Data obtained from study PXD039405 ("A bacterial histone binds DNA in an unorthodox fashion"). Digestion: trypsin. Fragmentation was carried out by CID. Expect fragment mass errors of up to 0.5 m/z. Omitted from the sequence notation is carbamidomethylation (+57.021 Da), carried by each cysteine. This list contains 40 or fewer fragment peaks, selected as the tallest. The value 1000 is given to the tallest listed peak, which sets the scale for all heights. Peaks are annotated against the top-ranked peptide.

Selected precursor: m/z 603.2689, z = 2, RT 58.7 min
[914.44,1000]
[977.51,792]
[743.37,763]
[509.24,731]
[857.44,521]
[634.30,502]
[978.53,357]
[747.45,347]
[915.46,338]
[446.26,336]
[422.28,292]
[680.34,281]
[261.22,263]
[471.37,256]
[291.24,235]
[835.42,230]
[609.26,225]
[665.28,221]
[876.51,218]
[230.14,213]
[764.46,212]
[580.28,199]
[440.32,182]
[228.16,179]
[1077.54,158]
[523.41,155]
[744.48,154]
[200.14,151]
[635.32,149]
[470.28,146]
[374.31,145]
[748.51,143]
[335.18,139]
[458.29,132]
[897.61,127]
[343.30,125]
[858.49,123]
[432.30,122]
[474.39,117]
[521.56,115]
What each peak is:
y3	291.24
y4	422.28
y5	509.24
y6	580.28
y7	743.37
y8	857.44
y9	914.44
y10	1077.54
b5-NH3	446.26
b6-NH3	609.26
b7-NH3	680.34
y7 isotope	744.48
y8 isotope	858.49
Peptide call: GAYGNYASMSGK (0.99)
Modified residues: none
Calculated mass: 1204.5183 Da
Backbone bonds with an ion: 8 of 11
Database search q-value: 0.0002
Organism: Bdellovibrio bacteriovorus
Stretches of unproven order: G1-A2, S10-K12